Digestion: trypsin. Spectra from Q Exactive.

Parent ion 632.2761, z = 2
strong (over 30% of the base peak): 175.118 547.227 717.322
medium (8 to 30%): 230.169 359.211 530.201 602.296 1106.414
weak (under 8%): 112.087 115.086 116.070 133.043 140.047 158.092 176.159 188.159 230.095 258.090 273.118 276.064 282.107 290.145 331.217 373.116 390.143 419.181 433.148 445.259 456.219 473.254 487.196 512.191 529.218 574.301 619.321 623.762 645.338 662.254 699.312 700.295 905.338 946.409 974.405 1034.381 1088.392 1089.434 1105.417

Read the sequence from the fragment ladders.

The 2+ precursor ion, m/z 632.2761, has neutral mass 1262.538 Da.

y ladder, read from the C-terminal end, beginning with water plus a proton (19.018):
y1 175.118: +156.100 = R
y2 290.145: +115.027 = D
y4 547.227: +257.082 = a mass that would fit C(+57.02) + P, or E + Q
y5 662.254: +115.027 = D
y7 905.338: +243.084 = a mass that would fit D + Q, or E + N, or G + W
Intact peptide (MH+) less the final y ion: 358.21 = E with the terminal +229.16

In the b series, reading runs from the N-terminus and begins at a proton (1.007):
b1 359.211: +358.204 = E with the terminal +229.16
b2 473.254: +114.043 = N
b3 602.296: +129.042 = E
b4 717.322: +115.026 = D
b6 974.405: +257.083 = a mass that would fit C(+57.02) + P, or E + Q
b7 1089.434: +115.029 = D
Interval from the last b ion to the full peptide (MH+ less H2O): 156.10 = R

Combined: [TMT6plex]-ENED[257.083 Da]DR. These steps give only the mass of each gap.

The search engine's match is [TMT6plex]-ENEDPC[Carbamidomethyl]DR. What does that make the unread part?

PC[Carbamidomethyl] accounts for the 257.083 gap (calc. 257.083).
Its calculated mass is 1262.540 Da, and the precursor gives 1262.538.

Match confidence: confident
Ions assigned: 112.087 = imm R-NH3 | 133.043 = imm C(cam) | 158.092 = y1-NH3+ | 175.118 = y1+ | 230.095 = internal-PC[Carbamidomethyl]-CO | 230.169 = whole tag | 258.090 = internal-PC[Carbamidomethyl] | 273.118 = y2-NH3+ | 276.064 = internal-C[Carbamidomethyl]D | 290.145 = y2+ | 331.217 = a1+ | 359.211 = b1+ | 373.116 = internal-DPC[Carbamidomethyl] | 433.148 = y3-NH3+ | 445.259 = a2+ | 473.254 = b2+ | 529.218 = y4-H2O+ | 530.201 = y4-NH3+ | 547.227 = y4+ | 574.301 = a3+ | 602.296 = b3+ | 623.762 = precursor-NH3++ | 662.254 = y5+ | 699.312 = b4-H2O+ | 700.295 = b4-NH3+ | 717.322 = b4+ | 905.338 = y7+ | 946.409 = a6+ | 974.405 = b6+ | 1089.434 = b7+